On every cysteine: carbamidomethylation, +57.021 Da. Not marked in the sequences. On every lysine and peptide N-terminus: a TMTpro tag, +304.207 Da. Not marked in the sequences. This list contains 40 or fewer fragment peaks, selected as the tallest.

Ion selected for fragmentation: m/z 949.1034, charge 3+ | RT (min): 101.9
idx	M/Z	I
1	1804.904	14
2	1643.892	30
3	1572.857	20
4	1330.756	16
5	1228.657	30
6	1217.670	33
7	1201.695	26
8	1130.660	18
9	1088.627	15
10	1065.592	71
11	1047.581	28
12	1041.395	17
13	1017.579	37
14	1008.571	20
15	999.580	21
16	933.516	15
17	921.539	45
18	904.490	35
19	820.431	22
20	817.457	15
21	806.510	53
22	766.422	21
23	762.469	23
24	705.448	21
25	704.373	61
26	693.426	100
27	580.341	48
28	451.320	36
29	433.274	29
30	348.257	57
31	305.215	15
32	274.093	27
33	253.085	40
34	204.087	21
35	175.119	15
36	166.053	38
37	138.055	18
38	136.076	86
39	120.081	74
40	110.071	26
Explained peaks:
- imm(H), 110.071
- imm(F), 120.081
- imm(Y), 136.076
- y1, 166.053
- y2, 253.085
- intact tag, 305.215
- b1, 433.274
- b2, 580.341
- b3, 693.426
- b4, 806.510
- b5, 921.539
- b6, 1008.571
- y8, 1041.395
- b7-H2O, 1047.581
- b7, 1065.592
- b8, 1228.657
- b13, 1804.904
Assignment: QFLLDSGYFSDNILCHFCASM[Oxidation]
Confidence in the match: confident, 99%
Mods: oxidation on M21
Calculated monoisotopic mass: 2844.2882 Da
Precursor error: +0.1 ppm
Bond coverage: 11 of 20
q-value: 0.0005
From protein: Mitochondrial 2-oxoglutarate/malate carrier protein (Slc25a11, A6HG73)
Taxon: Rattus norvegicus
Specificity: one end was not made by the enzyme

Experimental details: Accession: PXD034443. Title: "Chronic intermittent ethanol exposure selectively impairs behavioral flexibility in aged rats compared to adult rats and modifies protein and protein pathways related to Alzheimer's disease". The sample was sourced from Rattus norvegicus. Conditions of this sample: material: hippocampus; time: young adult (8 weeks old at start); tmt mix: ethanol gavage and water gavage rats; fraction: 10. Enzymatic digestion was performed using trypsin. What were the spectra measured on? Q Exactive HF.